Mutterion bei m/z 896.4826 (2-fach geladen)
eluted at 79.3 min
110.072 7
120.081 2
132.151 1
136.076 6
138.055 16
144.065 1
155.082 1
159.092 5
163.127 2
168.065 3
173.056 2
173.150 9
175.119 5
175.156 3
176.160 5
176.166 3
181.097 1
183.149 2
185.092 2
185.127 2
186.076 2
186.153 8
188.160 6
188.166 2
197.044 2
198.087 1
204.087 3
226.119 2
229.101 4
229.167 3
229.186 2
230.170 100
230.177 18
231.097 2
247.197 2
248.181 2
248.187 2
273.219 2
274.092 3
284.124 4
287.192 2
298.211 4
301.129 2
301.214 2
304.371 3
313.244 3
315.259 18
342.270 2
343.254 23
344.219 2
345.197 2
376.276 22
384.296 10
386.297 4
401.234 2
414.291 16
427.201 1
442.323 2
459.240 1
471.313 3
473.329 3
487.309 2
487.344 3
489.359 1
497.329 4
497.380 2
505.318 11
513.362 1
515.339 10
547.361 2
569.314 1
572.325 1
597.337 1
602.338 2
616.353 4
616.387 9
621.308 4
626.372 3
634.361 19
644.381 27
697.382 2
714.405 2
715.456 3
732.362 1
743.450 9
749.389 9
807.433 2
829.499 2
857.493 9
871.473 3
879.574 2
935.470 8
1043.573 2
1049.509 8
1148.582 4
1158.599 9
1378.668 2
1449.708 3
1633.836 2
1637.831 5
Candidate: [TMT6plex]-LATEVNWDEEK[TMT6plex]
Confidence: near certain
Mods: a TMT 6/10/11-plex tag on the N-terminus and a TMT 6/10/11-plex tag on K11 | Share of listed intensity explained: 62% | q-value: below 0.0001 | Protein: DNA mismatch repair protein Mlh1 (MLH1, P40692) | Protein positions: 660-670 | Protein's organism: Homo sapiens | Observed mass: 1790.951 Da
Peak labels:
| m/z | ion |
|---|---|
| 159.092 | immonium W |
| 230.170 | intact tag |
| 231.097 | internal TE |
| 301.129 | internal NW |
| 315.259 | a1+ |
| 343.254 | b1+ |
| 376.276 | y1+ |
| 386.297 | a2+ |
| 414.291 | b2+ |
| 487.309 | y2-H2O+ |
| 487.344 | a3+ |
| 497.329 | b3-H2O+ |
| 505.318 | y2+ |
| 515.339 | b3+ |
| 616.353 | y3-H2O+ |
| 616.387 | a4+ |
| 626.372 | b4-H2O+ |
| 634.361 | y3+ |
| 644.381 | b4+ |
| 715.456 | a5+ |
| 732.362 | y4-NH3+ |
| 743.450 | b5+ |
| 749.389 | y4+ |
| 829.499 | a6+ |
| 857.493 | b6+ |
| 935.470 | y5+ |
| 1043.573 | b7+ |
| 1049.509 | y6+ |
| 1148.582 | y7+ |
| 1158.599 | b8+ |
| 1378.668 | y9+ |
| 1449.708 | y10+ |

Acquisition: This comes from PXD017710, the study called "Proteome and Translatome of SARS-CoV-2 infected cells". Taxon: Homo sapiens. Conditions of this sample: run type: fraction series; material: cells; fraction: 3. The protein sample was treated with trypsin for digestion. Acquired on Q Exactive HF with HCD.